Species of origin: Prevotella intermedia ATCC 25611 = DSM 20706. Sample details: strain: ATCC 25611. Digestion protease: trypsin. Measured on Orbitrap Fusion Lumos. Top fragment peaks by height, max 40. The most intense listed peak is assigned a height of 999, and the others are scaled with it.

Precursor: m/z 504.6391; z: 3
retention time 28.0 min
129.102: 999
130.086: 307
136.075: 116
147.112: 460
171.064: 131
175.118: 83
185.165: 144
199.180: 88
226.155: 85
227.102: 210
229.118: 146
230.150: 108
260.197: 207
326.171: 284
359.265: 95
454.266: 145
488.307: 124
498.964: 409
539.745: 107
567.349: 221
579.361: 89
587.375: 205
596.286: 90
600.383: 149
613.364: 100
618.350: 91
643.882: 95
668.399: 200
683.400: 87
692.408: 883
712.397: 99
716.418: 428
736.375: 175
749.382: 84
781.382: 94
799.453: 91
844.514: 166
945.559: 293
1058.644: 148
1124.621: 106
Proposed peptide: KPEVITKEVEVIK
Estimated probability: 99%
Next best: n/a
Elemental formula: C69H122N16O21
Error: -1.0 ppm
Intensity explained: 80%
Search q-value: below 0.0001
Stretches of unproven order: none
Fragment matches:
129.102: 999 y1-H2O
130.086: 307 y1-NH3
136.075: 116 ?
147.112: 460 y1
171.064: 131 ?
175.118: 83 ?
185.165: 144 ?
199.180: 88 ?
226.155: 85 b2
227.102: 210 internal PE
229.118: 146 internal EV
230.150: 108 internal TK
260.197: 207 y2
326.171: 284 internal PEV
359.265: 95 y3
454.266: 145 b4
488.307: 124 y4
498.964: 409 parent-NH3+++
539.745: 107 ?
567.349: 221 b5
579.361: 89 y10++
587.375: 205 y5
596.286: 90 ?
600.383: 149 ?
613.364: 100 ?
618.350: 91 b11-NH3++
643.882: 95 y11++
668.399: 200 b6
683.400: 87 b12++
692.408: 883 y12++
712.397: 99 ?
716.418: 428 y6
736.375: 175 ?
749.382: 84 ?
781.382: 94 ?
799.453: 91 ?
844.514: 166 y7
945.559: 293 y8
1058.644: 148 y9
1124.621: 106 ?